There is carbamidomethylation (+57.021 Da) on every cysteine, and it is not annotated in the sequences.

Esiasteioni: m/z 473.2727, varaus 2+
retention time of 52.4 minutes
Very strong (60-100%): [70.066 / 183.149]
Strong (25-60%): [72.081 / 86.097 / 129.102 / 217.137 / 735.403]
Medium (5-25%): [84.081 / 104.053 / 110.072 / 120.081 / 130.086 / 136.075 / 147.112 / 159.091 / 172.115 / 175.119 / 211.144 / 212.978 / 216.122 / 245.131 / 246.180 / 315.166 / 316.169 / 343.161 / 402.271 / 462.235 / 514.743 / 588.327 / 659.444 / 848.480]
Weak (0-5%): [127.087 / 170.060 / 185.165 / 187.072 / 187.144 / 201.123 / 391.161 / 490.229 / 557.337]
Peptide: PLFGEGVVK
Est. probability: 98%
Alternatives: nothing close
Modifications: none; Intensity explained: 73%; Bonds covered: 6 of 8; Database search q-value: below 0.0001; Precursor neutral mass: 944.531 Da
Fragment assignments: 70.066 (immonium P) | 183.149 (a2) | 86.097 (immonium L/I) | 129.102 (y1-H2O) | 72.081 (immonium V) | 735.403 (y7) | 211.144 (b2) | 120.081 (immonium F) | 84.081 (immonium K-NH3) | 147.112 (y1) | 246.180 (y2) | 130.086 (y1-NH3) | 588.327 (y6) | 848.480 (y8) | 402.271 (y4) | 343.161 (int. GEGV) | 391.161 (int. FGEG) | 187.072 (int. GE)

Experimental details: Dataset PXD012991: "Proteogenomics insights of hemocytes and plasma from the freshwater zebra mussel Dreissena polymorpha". The sample was prepared from Dreissena polymorpha. Enzymatic digestion was performed using trypsin. Measured on Q Exactive.